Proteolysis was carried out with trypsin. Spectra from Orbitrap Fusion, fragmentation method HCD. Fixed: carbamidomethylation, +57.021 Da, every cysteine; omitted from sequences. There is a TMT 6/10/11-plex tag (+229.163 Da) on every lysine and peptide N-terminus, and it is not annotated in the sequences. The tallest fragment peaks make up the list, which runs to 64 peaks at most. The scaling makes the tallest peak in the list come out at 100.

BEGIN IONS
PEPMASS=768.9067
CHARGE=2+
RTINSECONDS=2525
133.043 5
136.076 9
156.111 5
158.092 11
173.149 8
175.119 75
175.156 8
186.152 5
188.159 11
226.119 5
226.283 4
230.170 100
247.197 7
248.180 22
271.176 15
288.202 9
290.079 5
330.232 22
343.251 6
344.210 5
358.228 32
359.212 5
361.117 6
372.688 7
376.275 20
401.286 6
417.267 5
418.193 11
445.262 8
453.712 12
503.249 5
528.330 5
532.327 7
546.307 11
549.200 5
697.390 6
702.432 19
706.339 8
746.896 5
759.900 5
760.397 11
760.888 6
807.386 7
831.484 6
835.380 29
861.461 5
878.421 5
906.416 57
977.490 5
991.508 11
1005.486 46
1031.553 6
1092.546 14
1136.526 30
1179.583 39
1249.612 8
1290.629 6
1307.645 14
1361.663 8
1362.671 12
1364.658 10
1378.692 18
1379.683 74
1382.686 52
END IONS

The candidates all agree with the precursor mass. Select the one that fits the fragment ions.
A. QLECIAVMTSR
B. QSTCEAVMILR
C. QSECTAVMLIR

The answer is QSTCEAVMILR, option B. b and y ions matched in the spectrum: 5 for A, 17 for B and 15 for C.

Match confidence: 99%
Assigned peaks: [(230.17, "cleaved tag"), (175.12, "y1"), (906.42, "b6"), (1005.49, "b7"), (1179.58, "y10"), (358.23, "b1"), (1136.53, "b8"), (835.38, "b5"), (330.23, "a1"), (702.43, "y6"), (271.18, "y2-NH3"), (1092.55, "y9"), (546.31, "b3"), (760.40, "precursor-NH3++"), (991.51, "y8"), (158.09, "y1-NH3"), (288.20, "y2"), (1249.61, "b9"), (706.34, "b4"), (445.26, "b2"), (532.33, "y4"), (807.39, "a5"), (361.12, "int CEA"), (401.29, "y3"), (977.49, "a7"), (878.42, "a6"), (759.90, "precursor-H2O++"), (133.04, "imm. C(cam)"), (290.08, "int CE"), (417.27, "a2")]